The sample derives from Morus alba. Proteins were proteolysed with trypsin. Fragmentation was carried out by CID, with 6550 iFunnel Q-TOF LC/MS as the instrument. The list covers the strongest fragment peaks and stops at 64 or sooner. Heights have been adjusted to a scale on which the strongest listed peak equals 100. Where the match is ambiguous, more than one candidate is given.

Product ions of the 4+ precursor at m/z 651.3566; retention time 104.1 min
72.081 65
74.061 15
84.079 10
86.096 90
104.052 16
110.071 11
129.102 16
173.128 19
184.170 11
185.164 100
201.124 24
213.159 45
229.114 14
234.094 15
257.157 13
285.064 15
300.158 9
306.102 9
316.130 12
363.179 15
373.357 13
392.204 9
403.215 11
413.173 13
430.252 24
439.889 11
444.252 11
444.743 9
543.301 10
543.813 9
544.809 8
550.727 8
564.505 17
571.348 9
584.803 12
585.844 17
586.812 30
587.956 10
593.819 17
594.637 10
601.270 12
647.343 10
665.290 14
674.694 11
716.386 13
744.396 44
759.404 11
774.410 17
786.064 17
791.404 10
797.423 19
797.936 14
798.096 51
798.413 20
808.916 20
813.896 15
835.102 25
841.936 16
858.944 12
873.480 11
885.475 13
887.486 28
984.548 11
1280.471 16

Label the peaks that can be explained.
72.081 = imm V, 74.061 = y1²⁺, 86.096 = imm L/I, 104.052 = imm M, 110.071 = imm H, 129.102 = y1-H2O, 173.128 = int. TV-CO, 185.164 = a2, 201.124 = int. TV, 213.159 = b2, 444.252 = b8²⁺, 543.301 = y10²⁺, 586.812 = b11²⁺, 593.819 = y11²⁺, 744.396 = y14²⁺, 759.404 = b14²⁺, 774.410 = b7, 797.423 = y22³⁺, 808.916 = y15²⁺, 835.102 = y23³⁺, 885.475 = y8, 887.486 = b8, 984.548 = y9

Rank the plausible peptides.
{"VINDKFGIVEGLMTTVHSITATQK": "99%"}

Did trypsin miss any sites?
n = 1; after K5.